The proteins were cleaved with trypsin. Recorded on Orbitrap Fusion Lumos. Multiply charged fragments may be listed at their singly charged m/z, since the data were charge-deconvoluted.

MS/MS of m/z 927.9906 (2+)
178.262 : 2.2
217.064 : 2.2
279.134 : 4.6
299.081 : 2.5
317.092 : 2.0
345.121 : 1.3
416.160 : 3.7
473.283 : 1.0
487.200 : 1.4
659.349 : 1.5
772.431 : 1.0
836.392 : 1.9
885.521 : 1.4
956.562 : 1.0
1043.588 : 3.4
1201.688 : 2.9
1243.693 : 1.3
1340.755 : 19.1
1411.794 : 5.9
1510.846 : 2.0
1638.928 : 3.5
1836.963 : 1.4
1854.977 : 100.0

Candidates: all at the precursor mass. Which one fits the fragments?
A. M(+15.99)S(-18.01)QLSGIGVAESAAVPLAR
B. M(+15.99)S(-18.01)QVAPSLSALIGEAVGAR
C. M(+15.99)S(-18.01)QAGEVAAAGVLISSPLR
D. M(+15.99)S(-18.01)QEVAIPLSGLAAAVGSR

Candidate B: M(+15.99)S(-18.01)QVAPSLSALIGEAVGAR. Matched b and y fragment ions: 4 for A, 13 for B, 5 for C and 4 for D.

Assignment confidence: 90%
Annotated peaks: 473.283 [y5]; 659.349 [y7]; 772.431 [y8]; 885.521 [y9]; 956.562 [y10]; 1043.588 [y11]; 1243.693 [y13]; 1340.755 [y14]; 1411.794 [y15]; 1510.846 [y16]; 1638.928 [y17]; 217.064 [b2]; 345.121 [b3]; 1854.977 [precursor]